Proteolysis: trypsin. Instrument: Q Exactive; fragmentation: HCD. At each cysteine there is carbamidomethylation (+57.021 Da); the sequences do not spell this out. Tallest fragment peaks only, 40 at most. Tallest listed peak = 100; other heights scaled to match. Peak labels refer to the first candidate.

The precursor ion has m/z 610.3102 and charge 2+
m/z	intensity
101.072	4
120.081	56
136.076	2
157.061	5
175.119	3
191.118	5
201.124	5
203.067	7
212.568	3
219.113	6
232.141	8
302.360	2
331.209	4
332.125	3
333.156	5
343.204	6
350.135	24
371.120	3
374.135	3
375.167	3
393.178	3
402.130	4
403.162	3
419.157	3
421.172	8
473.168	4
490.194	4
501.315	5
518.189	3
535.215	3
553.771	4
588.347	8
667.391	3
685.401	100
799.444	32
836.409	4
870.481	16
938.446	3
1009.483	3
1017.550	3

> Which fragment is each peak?
ion	m/z
y1+	175.119
y2+	232.141
y3+	331.209
y5+	501.315
y6+	588.347
y7+	685.401
y7++	343.204
y8+	799.444
y9+	870.481
y10+	1017.550
b2+	203.067
b3+	350.135
b4+	421.172
b5+	535.215
y7-H2O+	667.391
b3-H2O+	332.125
b4-H2O+	403.162
b5-NH3+	518.189
a4+	393.178
internal FA-CO	191.118
internal FA	219.113
internal FAN	333.156
F immonium	120.081

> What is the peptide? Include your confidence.
SDFANPSGLVGR (almost certain, 99%)

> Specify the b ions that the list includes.
b2, b3, b4 and b5.

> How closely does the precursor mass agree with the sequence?
Calculated m/z 610.3069 implies an error of +5.4 ppm.